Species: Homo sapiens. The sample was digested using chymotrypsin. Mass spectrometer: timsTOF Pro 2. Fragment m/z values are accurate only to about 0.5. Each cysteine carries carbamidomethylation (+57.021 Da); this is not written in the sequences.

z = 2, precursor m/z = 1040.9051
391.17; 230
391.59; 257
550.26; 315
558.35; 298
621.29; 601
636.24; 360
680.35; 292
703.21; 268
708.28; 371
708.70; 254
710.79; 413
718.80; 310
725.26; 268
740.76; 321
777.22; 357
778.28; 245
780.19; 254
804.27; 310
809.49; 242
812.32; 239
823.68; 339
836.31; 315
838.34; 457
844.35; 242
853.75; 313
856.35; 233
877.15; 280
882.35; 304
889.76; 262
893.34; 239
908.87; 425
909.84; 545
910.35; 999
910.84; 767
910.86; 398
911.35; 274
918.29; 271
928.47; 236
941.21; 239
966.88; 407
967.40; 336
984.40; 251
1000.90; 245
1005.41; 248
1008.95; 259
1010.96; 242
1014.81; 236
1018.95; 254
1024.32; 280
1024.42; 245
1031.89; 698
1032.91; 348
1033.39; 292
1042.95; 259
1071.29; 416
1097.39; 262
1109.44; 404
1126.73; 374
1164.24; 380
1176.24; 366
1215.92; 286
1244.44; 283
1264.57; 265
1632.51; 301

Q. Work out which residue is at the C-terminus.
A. Methionine, M.

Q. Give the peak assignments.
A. [(550.26, "y4+"), (621.29, "y5+ +A"), (984.40, "y8+ +FSE"), (1632.51, "y14+"), (909.84, "y16++ +GE"), (1097.39, "b10+"), (1244.44, "b11+ +F"), (844.35, "b15++"), (908.87, "b16++ +E"), (893.34, "b8-H2O+"), (1031.89, "p-H2O++")]

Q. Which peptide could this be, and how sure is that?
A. YVGEGM[Oxidation]EEGEFSEAREDM [99%]

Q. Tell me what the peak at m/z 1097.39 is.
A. Peak at m/z 1097.39, assigned b10+: the first 10 residues (YVGEGMEEGE), charge 1+.